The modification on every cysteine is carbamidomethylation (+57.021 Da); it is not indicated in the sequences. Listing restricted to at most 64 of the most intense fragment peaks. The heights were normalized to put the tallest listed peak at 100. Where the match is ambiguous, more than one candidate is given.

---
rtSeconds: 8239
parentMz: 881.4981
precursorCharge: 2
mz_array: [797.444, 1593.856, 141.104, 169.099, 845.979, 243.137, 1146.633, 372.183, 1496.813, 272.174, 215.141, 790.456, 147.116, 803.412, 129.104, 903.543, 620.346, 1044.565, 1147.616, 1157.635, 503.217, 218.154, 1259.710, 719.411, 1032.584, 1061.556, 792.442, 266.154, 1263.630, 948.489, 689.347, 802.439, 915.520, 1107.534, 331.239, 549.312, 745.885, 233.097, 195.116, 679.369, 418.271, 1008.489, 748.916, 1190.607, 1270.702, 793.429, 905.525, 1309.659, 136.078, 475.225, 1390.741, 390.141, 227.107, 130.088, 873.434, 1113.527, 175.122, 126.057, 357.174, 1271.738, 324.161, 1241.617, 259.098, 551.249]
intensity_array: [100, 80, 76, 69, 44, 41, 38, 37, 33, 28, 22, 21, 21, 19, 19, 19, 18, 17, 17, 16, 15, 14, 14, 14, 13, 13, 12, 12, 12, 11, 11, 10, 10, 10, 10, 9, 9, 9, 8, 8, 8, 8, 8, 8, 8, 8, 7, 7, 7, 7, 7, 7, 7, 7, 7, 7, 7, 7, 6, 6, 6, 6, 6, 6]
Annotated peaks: 147.116 y_1 | 218.154 y_2 | 331.239 y_3 | 689.347 y_6 | 802.439 y_7 | 915.520 y_8 | 1044.565 y_9 | 1157.635 y_10 | 1270.702 y_11 | 1496.813 y_13 | 748.916 y_13²⁺ | 1593.856 y_14 | 797.444 y_14²⁺ | 845.979 y_15²⁺ | 169.099 b_2 | 266.154 b_3 | 129.104 y_1-H2O | 130.088 y_1-NH3 | 141.104 a_2 | 195.116 int PP | 215.141 int EL-CO | 243.137 int EL | 679.369 int PPELLE
Interpretation: APPPELLEIINEDIAK [99%]
Modifications: none; Formula: C80H132N18O26; Theoretical neutral mass: 1760.9560 Da; Intensity explained: 57%; Protein match: Protein disulfide-isomerase A6 (PDIA6, Q15084); Location: 273-288; Organism: Homo sapiens; Precursor neutral mass: 1760.982 Da; Residues the ladder does not order: P4-E5, N11-D13

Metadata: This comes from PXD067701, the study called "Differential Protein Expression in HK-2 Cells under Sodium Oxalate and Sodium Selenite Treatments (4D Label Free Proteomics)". Sample: Homo sapiens. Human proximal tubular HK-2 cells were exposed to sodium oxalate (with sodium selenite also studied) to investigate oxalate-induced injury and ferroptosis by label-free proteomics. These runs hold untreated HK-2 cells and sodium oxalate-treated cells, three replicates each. Recorded for this sample: strain: HK-2; material: cells; treatment: sodium oxalate. The proteins underwent trypsin digestion. MS instrument: Q Exactive | fragmentation: HCD.